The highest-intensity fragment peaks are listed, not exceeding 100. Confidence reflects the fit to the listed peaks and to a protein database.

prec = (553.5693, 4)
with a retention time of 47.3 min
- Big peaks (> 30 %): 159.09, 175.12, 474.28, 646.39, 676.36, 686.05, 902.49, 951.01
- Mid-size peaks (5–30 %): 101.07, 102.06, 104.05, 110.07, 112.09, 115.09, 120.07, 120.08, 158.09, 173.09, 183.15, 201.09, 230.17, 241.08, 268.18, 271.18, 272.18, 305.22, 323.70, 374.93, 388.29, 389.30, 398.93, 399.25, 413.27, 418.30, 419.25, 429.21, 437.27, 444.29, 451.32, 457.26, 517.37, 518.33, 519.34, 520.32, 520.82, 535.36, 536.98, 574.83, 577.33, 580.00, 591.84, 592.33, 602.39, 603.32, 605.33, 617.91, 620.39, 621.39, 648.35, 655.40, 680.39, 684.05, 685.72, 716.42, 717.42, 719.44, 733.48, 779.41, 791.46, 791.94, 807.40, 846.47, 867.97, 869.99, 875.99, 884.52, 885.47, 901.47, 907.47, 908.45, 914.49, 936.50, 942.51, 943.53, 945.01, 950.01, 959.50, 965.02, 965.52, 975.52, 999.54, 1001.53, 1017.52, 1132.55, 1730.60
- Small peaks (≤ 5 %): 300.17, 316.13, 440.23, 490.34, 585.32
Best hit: [TMTpro]-RVSK[TMTpro]DDWLEWLR
How sure: firm
Elemental formula: C89[13C]14H161N23[15N]4O26 | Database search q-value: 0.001 | Species: Mus musculus | Measured neutral mass: 2210.248 Da | Order not shown by the fragments: V2-K4, W10-L11
Peak annotations:
102.06: E immonium
112.09: R-NH3 immonium
158.09: y1-NH3
159.09: W immonium
175.12: y1
271.18: y2-NH3
272.18: b2-NH3++
305.22: whole tag
398.93: b5+++
429.21: int(WLE)
437.27: b6+++
457.26: y3-NH3
474.28: y3
536.98: b8+++
580.00: b9+++
585.32: y4-H2O
603.32: y4
646.39: b6-H2O++
655.40: b6++
716.42: y5
875.99: y11++
885.47: y6-NH3
902.49: y6
1017.52: y7
1132.55: y8

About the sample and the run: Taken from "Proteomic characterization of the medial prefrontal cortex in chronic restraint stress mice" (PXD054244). Sample: Mus musculus. Recorded for this sample: material: medial prefrontal cortex. Protease for the digest: trypsin. Acquisition was done on Orbitrap Fusion Lumos.